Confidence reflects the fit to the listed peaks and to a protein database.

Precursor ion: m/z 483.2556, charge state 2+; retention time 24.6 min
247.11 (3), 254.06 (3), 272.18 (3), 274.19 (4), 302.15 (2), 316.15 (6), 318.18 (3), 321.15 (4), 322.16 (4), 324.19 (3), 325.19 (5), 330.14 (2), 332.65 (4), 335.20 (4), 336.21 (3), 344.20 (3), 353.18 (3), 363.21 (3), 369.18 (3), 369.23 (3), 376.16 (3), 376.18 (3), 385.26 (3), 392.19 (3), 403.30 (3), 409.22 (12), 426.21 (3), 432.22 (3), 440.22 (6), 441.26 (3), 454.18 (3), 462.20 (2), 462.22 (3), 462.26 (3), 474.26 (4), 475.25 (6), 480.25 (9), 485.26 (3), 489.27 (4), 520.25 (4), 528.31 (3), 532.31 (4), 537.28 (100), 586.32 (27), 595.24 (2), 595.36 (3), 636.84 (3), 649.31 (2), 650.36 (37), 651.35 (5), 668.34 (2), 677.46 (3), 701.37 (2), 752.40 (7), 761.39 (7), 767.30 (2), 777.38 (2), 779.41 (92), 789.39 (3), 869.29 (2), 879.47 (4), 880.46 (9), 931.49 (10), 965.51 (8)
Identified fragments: 409.22: y3 +AYR, 480.25: y4 +A, 537.28: y5 +G, 650.36: y6 +I, 779.41: y7 +E, 316.15: b3 +SVE, 392.19: y3-NH3, 520.25: y5-NH3, 761.39: y7-H2O
Suggested sequence: SVEIGAAYR - near certain
Molecular formula: C42H68N12O14 | Theoretical neutral mass: 964.4978 Da | Mass error: -1.2 ppm | Intensity explained: 55% | Cleavages seen: 5 of 8 | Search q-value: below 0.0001 | From protein: TonB-dependent outer membrane receptor ChvT (chvT, A0A0H3CCA6) | Protein positions: 712-720 | Neutral mass: 964.497 Da | Order not shown by the fragments: S1-V2, A7-R9

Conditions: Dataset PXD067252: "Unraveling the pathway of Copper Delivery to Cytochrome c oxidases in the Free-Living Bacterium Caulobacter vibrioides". The sample material stems from Caulobacter vibrioides NA1000. Peptides were produced with trypsin as the protease. What were the spectra measured on? timsTOF Pro.